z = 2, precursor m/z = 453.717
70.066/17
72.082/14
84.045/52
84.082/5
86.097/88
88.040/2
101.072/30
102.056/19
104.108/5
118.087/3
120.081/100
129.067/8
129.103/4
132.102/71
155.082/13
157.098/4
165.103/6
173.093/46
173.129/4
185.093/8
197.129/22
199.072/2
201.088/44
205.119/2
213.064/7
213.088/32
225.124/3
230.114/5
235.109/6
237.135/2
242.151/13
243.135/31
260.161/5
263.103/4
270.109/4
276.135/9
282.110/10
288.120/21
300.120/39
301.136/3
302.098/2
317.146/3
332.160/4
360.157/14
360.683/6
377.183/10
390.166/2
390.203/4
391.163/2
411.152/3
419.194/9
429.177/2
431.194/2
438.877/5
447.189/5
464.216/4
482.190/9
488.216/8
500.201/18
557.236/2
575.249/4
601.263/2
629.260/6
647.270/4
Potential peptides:
1. AESPDFQL (prob. 98%)
Modifications: none; Chemical formula: C40H59N9O15; Calculated monoisotopic mass: 905.4131 Da; Protein match: Chromodomain-helicase-DNA-binding protein 7 (CHD7, Q9P2D1)
Peak annotations: immonium P 70.07 | immonium E-H2O 84.05 | immonium L/I 86.10 | immonium D 88.04 | immonium Q 101.07 | immonium E 102.06 | immonium F 120.08 | y1 132.10 | int. SP-CO 157.10 | a2 173.09 | int. SP 185.09 | b2 201.09 | int. PD 213.09 | int. DF-CO 235.11 | y2-H2O 242.15 | y2-NH3 243.14 | y2 260.16 | int. DF 263.10 | b3-H2O 270.11 | int. FQ 276.14 | int. SPD-H2O 282.11 | b3 288.12 | int. SPD 300.12 | int. PDF 360.16 | y3-NH3 390.20 | int. DFQ 391.16 | int. SPDF 447.19 | b5-H2O 482.19 | int. PDFQ 488.22 | b5 500.20 | b6-H2O 629.26 | b6 647.27

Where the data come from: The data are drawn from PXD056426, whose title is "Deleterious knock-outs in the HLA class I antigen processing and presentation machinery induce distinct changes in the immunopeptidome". The sample was obtained from Homo sapiens. Sample conditions: strain: HAP1; material: cultured cells; extract: HLA class I immunopeptides (W6/32 immunoprecipitation). Protease treatment was omitted before the peptides were measured. Acquisition: HCD on Q Exactive HF.